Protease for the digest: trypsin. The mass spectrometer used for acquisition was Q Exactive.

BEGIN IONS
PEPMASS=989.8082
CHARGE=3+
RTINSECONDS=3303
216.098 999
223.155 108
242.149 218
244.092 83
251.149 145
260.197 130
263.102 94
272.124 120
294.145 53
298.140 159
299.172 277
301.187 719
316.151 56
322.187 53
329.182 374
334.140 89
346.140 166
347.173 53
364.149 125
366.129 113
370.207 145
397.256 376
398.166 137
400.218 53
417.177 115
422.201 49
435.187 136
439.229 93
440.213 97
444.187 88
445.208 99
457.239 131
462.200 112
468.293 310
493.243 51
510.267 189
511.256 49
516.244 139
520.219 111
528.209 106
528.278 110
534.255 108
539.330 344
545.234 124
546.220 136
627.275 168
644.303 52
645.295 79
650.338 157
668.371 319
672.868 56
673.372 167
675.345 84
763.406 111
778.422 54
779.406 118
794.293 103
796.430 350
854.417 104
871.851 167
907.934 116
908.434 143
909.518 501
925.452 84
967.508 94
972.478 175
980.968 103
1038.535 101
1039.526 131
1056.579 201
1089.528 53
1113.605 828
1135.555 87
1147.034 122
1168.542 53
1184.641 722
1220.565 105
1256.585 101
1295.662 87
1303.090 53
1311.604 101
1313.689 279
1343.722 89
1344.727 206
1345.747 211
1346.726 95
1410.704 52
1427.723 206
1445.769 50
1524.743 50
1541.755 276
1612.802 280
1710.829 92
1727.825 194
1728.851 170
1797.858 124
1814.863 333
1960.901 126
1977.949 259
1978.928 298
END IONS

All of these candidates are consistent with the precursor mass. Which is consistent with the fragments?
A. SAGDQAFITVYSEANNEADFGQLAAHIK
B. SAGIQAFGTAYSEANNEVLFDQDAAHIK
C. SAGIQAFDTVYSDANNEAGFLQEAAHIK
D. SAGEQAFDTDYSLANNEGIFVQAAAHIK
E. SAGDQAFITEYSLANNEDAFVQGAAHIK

C fits best. Count of matched b and y ions: 11 for A, 11 for B, 26 for C, 5 for D and 6 for E.

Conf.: very strong
Assignments: 216.10 (b3); 1113.61 (y10); 1184.64 (y11); 301.19 (a4); 909.52 (y8); 397.26 (y3); 329.18 (b4); 796.43 (y7); 539.33 (y5); 1814.86 (y17); 668.37 (y6); 468.29 (y4); 1612.80 (y15); 1313.69 (y12); 299.17 (internal GIQ); 1541.76 (y14); 1977.95 (y18); 242.15 (internal IQ); 1427.72 (y13); 1056.58 (y9); 1727.83 (y16); 510.27 (b6-H2O); 972.48 (b10-H2O); 346.14 (internal FDT-H2O); 298.14 (internal DTV-H2O); 251.15 (internal HI); 370.21 (internal AGIQ); 908.43 (y17++ 13C); 435.19 (internal AFDT); 457.24 (b5); 260.20 (y2); 1960.90 (y18-NH3); 364.15 (internal FDT); 1797.86 (y17-NH3); 1147.03 (y21++); 272.12 (internal EAA); 779.41 (y7-NH3); 907.93 (y17++); 366.13 (internal YSD); 462.20 (internal QAFD); 528.28 (b6); 223.16 (internal HI-CO); 1220.57 (y22++); 1311.60 (y24-NH3++); 440.21 (b5-NH3); 263.10 (internal FD); 439.23 (b5-H2O); 334.14 (internal AFD); 1295.66 (y12-H2O); 1135.56 (b11-H2O); 675.35 (b7); 244.09 (internal NE); 316.15 (internal DTV); 778.42 (y7-H2O); 322.19 (internal AHI); 1089.53 (y20++); 347.17 (internal QAF); 1410.70 (y13-NH3); 1524.74 (y14-NH3); 511.26 (b6-NH3)